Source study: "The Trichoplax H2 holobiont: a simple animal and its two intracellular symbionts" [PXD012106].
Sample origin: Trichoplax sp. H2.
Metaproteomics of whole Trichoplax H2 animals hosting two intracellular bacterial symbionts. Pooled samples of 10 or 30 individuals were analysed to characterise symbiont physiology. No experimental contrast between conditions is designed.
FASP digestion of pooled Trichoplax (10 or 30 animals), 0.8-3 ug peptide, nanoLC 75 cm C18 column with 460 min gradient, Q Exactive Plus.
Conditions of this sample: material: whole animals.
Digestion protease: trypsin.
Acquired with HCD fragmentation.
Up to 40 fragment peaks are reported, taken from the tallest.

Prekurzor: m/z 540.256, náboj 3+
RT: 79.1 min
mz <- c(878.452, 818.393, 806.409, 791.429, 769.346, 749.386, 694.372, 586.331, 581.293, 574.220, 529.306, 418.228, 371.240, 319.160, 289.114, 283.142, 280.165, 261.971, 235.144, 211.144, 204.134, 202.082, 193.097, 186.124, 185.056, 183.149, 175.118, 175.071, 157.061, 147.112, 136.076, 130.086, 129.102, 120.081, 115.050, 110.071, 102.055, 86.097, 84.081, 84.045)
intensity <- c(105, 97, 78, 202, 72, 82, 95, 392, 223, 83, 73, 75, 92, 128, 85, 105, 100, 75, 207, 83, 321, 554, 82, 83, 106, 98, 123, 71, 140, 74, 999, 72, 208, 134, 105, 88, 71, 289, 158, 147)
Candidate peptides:
- SSGGGGGGGPAAGYGSAPVR, highly likely
Elemental formula: C66H103N23O25 | Explained intensity: 36% | Cleavages seen: 9 of 19 | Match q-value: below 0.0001
Ions assigned:
136.076	immonium Y
157.061	b2-H2O
175.071	b2
175.118	y1
186.124	y3(2+)
289.114	b4
371.240	y3
529.306	y5
574.220	b9
586.331	y6
749.386	y7
806.409	y8
Another precursor seems to contribute: SNSPIYVDGK (2+, m/z 540.27): y1 147.112, b2 202.082, y2 204.134, y3 319.160, y4 418.228, y5 581.293, y6 694.372, y7 791.429